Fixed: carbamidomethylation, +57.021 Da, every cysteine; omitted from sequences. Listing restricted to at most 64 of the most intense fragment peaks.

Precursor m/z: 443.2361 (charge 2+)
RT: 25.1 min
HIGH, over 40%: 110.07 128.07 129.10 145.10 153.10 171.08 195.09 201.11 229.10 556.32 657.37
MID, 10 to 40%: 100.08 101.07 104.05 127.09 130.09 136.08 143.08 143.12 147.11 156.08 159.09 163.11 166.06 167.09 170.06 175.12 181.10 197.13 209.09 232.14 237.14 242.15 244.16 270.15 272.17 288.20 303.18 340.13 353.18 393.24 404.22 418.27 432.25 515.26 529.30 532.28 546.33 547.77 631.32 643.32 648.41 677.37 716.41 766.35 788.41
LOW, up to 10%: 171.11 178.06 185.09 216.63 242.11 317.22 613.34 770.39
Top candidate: PMTPVNAR
Est. probability: 98%
Modifications: none
Chemical formula: C37H64N12O11S
Calculated mass: 884.4538 Da
Matched intensity: 20%
Backbone bonds with an ion: 4 of 7
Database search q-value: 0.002
Protein match: Claudin-1 (CLDN1, O95832)
Protein positions: 151-158
Protein's organism: Homo sapiens
Measured neutral mass: 884.458 Da
Termini: one end was not made by the enzyme
Matched peaks: {"y1": 175.12, "y5": 556.32, "y6": 657.37, "y7": 788.41, "b2": 229.10, "y7-18": 770.39, "a2": 201.11, "M immonium": 104.05}

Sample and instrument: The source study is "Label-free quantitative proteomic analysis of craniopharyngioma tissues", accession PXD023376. Organism: Homo sapiens. Recorded for this sample: material: tumor tissue; clinical group: papillary craniopharyngioma. Enzyme used for proteolysis: trypsin. Fragmentation: HCD; instrument: Q Exactive Plus.